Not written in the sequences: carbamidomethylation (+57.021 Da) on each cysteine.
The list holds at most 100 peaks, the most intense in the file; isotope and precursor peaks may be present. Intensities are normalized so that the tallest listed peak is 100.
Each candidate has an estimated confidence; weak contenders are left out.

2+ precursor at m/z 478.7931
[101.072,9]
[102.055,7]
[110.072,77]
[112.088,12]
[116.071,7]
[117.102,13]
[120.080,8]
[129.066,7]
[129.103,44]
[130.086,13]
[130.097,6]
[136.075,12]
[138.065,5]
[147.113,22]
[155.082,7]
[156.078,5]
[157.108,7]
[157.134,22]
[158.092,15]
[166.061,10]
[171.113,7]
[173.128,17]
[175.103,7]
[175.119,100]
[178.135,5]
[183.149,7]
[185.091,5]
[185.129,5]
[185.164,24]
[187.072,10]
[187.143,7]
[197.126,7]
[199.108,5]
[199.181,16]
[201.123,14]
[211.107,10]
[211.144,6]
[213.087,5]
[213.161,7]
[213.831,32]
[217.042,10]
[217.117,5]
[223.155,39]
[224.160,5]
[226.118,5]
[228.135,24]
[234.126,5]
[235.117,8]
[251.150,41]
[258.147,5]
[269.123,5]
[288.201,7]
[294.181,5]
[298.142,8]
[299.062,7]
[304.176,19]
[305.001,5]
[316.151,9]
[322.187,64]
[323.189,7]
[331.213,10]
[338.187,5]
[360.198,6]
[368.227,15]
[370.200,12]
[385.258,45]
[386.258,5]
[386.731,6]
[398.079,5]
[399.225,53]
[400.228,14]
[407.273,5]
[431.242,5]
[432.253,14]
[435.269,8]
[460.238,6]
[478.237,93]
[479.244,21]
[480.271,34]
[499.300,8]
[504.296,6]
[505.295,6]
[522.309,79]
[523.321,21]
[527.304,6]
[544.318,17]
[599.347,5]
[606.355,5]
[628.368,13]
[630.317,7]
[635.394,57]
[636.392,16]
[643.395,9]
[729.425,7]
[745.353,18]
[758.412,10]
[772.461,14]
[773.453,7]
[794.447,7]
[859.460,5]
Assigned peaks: y1 175.119, y2 288.201, y3 385.258, y4 522.309, y5 635.394, y6 772.461, y6++ 386.731, b2 185.129, b3 322.187, b4 435.269, y1-H2O 157.108, y1-NH3 158.092, y3-NH3 368.227, b3-H2O 304.176, a2 157.134, a4 407.273, immonium H 110.072, immonium R-NH3 112.088, b3 isotope 323.189, y3 isotope 386.258, y5 isotope 636.392
ID: ALHIHPIR
Probability: 99%
Monoisotopic mass: 955.5716 Da | Intensity explained: 37% | Bonds covered: 6 of 7 | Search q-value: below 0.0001 | Protein's organism: Mycobacterium tuberculosis | Residues whose order the peaks leave open: A1-L2
Likely also present: VTDVIAGQR/2 at m/z 479.77, with b2 201.123, b3 316.151, y3 360.198, y5 544.318, y7 758.412, y8 859.460

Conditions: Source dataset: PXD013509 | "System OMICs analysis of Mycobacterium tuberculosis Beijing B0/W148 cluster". The sample comes from Mycobacterium tuberculosis. Sample conditions: material: cells; medium: Middlebrook 7H9 with OADC; extract: whole-cell lysate, in-gel trypsin digest. The protein sample was treated with trypsin for digestion. Instrument of acquisition: Q Exactive.